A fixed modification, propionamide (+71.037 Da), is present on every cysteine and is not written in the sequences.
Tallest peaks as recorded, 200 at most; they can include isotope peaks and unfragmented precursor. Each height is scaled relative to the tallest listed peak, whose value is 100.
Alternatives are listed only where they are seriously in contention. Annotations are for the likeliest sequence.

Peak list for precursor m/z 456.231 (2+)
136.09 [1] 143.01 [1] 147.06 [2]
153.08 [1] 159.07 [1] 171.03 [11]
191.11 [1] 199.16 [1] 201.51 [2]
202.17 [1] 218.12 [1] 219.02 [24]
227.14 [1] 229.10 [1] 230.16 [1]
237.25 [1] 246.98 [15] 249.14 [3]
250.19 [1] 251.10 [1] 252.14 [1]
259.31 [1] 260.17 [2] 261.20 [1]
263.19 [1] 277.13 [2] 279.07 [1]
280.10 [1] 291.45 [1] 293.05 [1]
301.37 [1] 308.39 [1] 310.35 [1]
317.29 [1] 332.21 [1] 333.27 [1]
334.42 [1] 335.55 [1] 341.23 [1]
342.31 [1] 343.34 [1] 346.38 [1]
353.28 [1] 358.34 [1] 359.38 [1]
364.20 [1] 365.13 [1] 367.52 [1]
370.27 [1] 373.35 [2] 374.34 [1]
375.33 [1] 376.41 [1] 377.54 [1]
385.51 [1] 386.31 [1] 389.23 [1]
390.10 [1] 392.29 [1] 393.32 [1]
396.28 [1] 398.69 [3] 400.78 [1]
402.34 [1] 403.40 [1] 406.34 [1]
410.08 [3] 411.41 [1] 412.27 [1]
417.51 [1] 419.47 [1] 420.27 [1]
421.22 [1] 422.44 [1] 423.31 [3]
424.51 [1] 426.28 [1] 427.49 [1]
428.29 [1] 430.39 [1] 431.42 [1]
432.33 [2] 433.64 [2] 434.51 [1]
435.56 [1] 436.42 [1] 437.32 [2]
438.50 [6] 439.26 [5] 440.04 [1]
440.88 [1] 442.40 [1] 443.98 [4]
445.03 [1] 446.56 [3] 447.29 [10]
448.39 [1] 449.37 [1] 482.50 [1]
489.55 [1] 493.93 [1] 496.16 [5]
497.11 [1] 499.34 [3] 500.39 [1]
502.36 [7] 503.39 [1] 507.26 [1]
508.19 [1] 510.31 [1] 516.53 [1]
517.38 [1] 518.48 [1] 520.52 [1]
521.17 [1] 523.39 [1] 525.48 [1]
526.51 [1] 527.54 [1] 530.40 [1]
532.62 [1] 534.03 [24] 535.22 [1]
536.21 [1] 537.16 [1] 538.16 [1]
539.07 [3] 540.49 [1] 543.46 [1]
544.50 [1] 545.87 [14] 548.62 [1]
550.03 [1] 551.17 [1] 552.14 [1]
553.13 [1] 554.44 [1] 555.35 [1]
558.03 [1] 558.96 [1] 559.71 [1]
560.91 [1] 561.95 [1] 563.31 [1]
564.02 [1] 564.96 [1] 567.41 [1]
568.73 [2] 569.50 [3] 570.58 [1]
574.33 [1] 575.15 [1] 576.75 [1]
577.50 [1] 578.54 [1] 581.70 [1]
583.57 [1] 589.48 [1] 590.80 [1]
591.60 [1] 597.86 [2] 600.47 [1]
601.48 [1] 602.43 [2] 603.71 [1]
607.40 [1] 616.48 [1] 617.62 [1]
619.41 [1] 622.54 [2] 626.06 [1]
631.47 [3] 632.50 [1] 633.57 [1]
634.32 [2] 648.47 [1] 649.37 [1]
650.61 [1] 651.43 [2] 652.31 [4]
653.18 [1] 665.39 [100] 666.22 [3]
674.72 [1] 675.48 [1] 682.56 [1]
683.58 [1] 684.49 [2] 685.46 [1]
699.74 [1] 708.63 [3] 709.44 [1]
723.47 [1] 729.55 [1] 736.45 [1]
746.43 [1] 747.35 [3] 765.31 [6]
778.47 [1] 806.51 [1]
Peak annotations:
| m/z | ion |
|---|---|
| 260.17 | y2 |
| 502.36 | y4 |
| 665.39 | y5 |
| 398.69 | y6(2+) |
| 246.98 | b2 |
| 410.08 | b3 |
| 539.07 | b4 |
| 652.31 | b5 |
| 765.31 | b6 |
| 747.35 | b6-H2O |
| 219.02 | a2 |
| 447.29 | precursor-H2O(2+) |
| 503.39 | y4 M+1 |
| 653.18 | b5 M+1 |
| 666.22 | y5 M+1 |
Sequence: DMYEIIK
Conf.: secure
Lower-ranked matches: none
Chemical formula: C41H66N8O13S
Theoretical neutral mass: 910.4470 Da
Share of listed intensity explained: 45%
Cleavages seen: 6 of 6
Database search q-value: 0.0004
Observed mass: 910.447 Da
Order taken from the database: none

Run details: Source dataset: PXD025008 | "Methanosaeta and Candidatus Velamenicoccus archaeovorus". Protein cleavage by trypsin. Recorded with CID fragmentation (instrument: LTQ Orbitrap Velos). MS2 resolution: low (0.5 m/z tolerance).